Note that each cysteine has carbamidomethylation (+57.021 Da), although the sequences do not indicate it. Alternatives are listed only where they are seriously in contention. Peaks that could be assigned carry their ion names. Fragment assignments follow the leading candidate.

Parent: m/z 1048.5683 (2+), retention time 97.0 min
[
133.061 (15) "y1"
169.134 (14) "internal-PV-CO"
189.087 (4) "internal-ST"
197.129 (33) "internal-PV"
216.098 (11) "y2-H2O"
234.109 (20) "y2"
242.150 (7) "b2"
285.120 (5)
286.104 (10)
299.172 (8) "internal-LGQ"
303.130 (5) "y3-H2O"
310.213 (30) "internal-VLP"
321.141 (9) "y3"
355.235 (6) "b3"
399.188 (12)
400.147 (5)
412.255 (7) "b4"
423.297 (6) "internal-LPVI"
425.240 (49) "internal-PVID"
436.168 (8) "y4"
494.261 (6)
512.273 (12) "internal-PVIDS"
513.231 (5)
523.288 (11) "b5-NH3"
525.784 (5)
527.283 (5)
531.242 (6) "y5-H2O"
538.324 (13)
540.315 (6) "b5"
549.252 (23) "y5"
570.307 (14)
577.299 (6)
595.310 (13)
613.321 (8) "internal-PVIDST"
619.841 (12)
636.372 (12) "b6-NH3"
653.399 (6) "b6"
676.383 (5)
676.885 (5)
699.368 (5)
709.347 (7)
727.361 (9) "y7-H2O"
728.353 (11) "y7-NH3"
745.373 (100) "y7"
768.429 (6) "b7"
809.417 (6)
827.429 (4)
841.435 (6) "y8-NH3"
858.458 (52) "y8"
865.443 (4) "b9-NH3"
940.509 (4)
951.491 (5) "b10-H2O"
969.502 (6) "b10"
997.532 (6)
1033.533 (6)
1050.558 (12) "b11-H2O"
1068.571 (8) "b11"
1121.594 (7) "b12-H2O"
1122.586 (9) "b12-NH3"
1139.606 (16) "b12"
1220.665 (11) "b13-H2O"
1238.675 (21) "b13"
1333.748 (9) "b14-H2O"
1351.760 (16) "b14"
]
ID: QILGQLDGGSVAVLPVIDSTN [0.99]
Elemental formula: C91H154N24O32; Monoisotopic mass: 2095.1161 Da; Intensity explained: 80%; Cleavages seen: 16 of 20; Species: Escherichia coli; Neutral mass: 2095.122 Da; Cleavage: one end was not made by the enzyme; Order not shown by the fragments: Q1-I2, G8-S10, P15-V16

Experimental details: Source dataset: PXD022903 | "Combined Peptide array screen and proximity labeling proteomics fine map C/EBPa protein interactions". In terms of species, the sample is from Homo sapiens. NB4 cells grown with 1 mM biotin and doxycycline for 24 h, RIPA lysis, neutravidin-agarose pulldown, LysC/trypsin digestion, C18 stage tips; Easy-nLC1200, 2 h C18 gradient, Q Exactive HF-X, DDA top20, label-free quantification. Conditions of this sample: strain: NB4; material: cells; extract: neutravidin pulldown of biotinylated proteins; method: BioID, label-free DDA, Q Exactive HF-X. Proteins were digested with trypsin. MS/MS fragmentation: HCD.